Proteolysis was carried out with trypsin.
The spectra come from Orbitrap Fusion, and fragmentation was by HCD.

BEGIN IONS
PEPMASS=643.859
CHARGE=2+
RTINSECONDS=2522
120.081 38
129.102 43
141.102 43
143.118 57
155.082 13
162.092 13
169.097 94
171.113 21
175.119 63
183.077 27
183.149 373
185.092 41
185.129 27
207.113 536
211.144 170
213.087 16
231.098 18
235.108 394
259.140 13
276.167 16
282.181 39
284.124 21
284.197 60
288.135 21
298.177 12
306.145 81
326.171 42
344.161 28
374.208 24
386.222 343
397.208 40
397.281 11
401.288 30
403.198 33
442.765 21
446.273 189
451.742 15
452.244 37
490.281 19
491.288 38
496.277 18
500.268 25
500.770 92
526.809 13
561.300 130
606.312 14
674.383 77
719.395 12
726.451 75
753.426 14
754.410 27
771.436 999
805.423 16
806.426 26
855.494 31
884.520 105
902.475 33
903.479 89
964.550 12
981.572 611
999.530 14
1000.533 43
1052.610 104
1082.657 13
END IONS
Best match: SFAPLPLDAVTR - very high
Modifications: none
Share of listed intensity explained: 84%
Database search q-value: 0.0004
Precursor neutral mass: 1285.703 Da
Fragment annotation:
  175.119 y1
  276.167 y2
  446.273 y4
  561.300 y5
  674.383 y6
  771.436 y7
  386.222 y7++
  884.520 y8
  442.765 y8++
  981.572 y9
  491.288 y9++
  1052.610 y10
  526.809 y10++
  235.108 b2
  306.145 b3
  403.198 b4
  259.140 y2-NH3
  753.426 y7-H2O
  754.410 y7-NH3
  964.550 y9-NH3
  288.135 b3-H2O
  207.113 a2
  141.102 int AP-CO
  143.118 int AV-CO
  169.097 int AP
  171.113 int AV
  183.149 int PL-CO
  211.144 int PL
  282.181 int APL
  326.171 int PLD
  397.208 int PLDA
  496.277 int PLDAV
  120.081 F immonium